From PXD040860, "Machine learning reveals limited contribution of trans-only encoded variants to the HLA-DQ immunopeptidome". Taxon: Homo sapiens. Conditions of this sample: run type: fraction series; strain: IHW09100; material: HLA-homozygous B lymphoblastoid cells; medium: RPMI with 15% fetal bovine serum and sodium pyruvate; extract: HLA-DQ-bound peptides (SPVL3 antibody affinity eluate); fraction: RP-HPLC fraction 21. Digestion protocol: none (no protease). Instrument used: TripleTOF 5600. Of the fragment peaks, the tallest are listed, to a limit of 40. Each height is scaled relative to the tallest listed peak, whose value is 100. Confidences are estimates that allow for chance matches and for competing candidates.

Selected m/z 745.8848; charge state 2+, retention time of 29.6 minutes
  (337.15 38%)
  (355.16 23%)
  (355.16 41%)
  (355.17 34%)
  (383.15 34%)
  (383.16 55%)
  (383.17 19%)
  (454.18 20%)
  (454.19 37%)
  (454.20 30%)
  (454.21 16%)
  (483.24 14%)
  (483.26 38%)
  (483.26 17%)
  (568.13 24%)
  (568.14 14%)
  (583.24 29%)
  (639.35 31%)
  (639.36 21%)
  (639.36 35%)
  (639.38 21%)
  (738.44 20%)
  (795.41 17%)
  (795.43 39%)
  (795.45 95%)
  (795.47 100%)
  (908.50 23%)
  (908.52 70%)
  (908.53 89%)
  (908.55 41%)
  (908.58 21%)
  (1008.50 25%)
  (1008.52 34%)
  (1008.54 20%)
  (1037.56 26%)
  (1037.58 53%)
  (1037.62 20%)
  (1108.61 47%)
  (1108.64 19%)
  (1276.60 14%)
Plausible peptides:
- (-17.03)-QDGVAELGVRPGGGPV (prob. 99%)
PTMs: cyclisation to pyroglutamate on the N-terminus; Elemental formula: C64H103N19O22; Error: +1.7 ppm; Matched intensity: 41%; Backbone bonds with an ion: 8 of 15; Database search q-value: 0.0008; From protein: Immunoglobulin superfamily member 8 (IGSF8, Q969P0); Protein positions: 502-517; Measured neutral mass: 1489.755 Da; Residues whose order the peaks leave open: Q1-V4, P11-G14, P15-V16
Explained peaks:
  (337.15 38%) "?"
  (355.16 23%) "?"
  (355.16 41%) "a4"
  (355.17 34%) "?"
  (383.15 34%) "?"
  (383.16 55%) "b4"
  (383.17 19%) "?"
  (454.18 20%) "?"
  (454.19 37%) "b5"
  (454.20 30%) "?"
  (454.21 16%) "?"
  (483.24 14%) "?"
  (483.26 38%) "y6"
  (483.26 17%) "?"
  (568.13 24%) "?"
  (568.14 14%) "?"
  (583.24 29%) "b6"
  (639.35 31%) "?"
  (639.36 21%) "y7"
  (639.36 35%) "?"
  (639.38 21%) "?"
  (738.44 20%) "y8"
  (795.41 17%) "?"
  (795.43 39%) "?"
  (795.45 95%) "y9"
  (795.47 100%) "?"
  (908.50 23%) "?"
  (908.52 70%) "?"
  (908.53 89%) "y10"
  (908.55 41%) "?"
  (908.58 21%) "?"
  (1008.50 25%) "b10"
  (1008.52 34%) "?"
  (1008.54 20%) "?"
  (1037.56 26%) "?"
  (1037.58 53%) "y11"
  (1037.62 20%) "?"
  (1108.61 47%) "y12"
  (1108.64 19%) "?"
  (1276.60 14%) "b14"